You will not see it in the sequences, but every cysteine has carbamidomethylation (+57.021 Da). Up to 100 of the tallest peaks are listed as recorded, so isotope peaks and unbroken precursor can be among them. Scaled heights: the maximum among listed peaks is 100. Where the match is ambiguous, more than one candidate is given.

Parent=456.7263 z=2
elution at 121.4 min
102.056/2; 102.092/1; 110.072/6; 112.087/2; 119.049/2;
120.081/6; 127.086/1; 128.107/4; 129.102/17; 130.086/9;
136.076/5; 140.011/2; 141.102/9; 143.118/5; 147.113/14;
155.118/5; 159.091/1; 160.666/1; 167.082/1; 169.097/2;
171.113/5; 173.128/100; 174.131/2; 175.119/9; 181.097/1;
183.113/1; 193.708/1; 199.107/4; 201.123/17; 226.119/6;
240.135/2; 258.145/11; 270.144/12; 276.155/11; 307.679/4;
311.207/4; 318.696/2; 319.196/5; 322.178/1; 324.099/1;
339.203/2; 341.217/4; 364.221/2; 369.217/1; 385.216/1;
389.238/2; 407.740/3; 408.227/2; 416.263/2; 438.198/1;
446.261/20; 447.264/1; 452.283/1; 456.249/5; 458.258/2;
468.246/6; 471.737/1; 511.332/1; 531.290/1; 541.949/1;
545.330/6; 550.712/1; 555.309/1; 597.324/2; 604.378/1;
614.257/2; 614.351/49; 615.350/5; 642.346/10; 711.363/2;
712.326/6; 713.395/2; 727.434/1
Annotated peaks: 102.056 imm. E, 129.102 y1-H2O, 130.086 y1-NH3, 143.118 GL-CO internal, 147.113 y1, 171.113 GL internal, 173.128 a2, 174.131 a2 iso1, 183.113 b2-H2O, 201.123 b2, 258.145 y2-H2O, 270.144 b3-H3PO4, 276.155 y2, 307.679 y6-H3PO4 2+, 364.221 y7-H3PO4 2+, 369.217 b4-H3PO4, 389.238 y3, 407.740 p-H3PO4 2+, 446.261 y4, 447.264 y4 iso1, 545.330 y5, 614.351 y6-H3PO4, 615.350 y6-H3PO4 iso1, 712.326 y6, 727.434 y7-H3PO4
Peptide candidates:
* SLS(ph)VGLEK [firm]
Elemental formula: C36H66N9O16P; Theoretical neutral mass: 911.4365 Da; Error: +1.7 ppm; Bonds covered: 6 of 7; Protein: Centrobin (CNTROB, Q8N137); Position in protein: 78-85; Organism: Homo sapiens; Stretches of unproven order: S1-L2

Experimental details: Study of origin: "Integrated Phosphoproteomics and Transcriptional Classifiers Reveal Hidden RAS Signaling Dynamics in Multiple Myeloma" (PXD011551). The sample is from Homo sapiens. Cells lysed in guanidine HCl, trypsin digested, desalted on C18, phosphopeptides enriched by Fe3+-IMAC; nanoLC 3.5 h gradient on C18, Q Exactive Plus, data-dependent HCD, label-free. Sample conditions: health: multiple myeloma; strain: MM.1S; extract: phosphopeptide enrichment (Fe3+-IMAC). Digestion of the proteins employed trypsin. Instrument = Q Exactive Plus; fragmentation = HCD.